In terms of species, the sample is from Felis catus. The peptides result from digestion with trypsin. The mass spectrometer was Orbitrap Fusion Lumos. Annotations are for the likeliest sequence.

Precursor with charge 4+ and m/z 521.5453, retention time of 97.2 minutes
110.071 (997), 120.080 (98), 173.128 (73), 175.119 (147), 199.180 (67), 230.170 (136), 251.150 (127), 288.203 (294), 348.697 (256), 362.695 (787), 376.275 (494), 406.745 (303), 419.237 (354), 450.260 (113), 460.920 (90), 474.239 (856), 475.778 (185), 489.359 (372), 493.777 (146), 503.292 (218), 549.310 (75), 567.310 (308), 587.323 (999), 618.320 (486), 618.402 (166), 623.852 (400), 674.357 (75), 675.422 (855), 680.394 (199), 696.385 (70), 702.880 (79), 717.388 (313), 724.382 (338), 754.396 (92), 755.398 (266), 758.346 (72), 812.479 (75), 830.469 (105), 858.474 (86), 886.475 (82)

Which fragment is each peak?
mz,ion
110.071,immonium H
120.080,immonium F
230.170,intact tag
251.150,internal LH
362.695,b4 2+
376.275,y1
406.745,y5 2+
419.237,b5 2+
450.260,y6 2+
474.239,b2
475.778,b6 2+
489.359,y2
493.777,y7 2+
549.310,b7 2+
567.310,y8 2+
587.323,b3
618.402,y3
623.852,y9 2+
675.422,y4
680.394,y10 2+
696.385,a4
724.382,b4
812.479,y5

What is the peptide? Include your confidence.
[TMT6plex]-EDLHILFSSHGEIK[TMT6plex] (99%)

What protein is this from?
Small RNA binding exonuclease protection factor La (SSB, A0ABI7ZJN1), residues 247 to 260.

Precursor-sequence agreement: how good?
Taking 521.5452 as the calculated m/z, the error equals +0.3 ppm.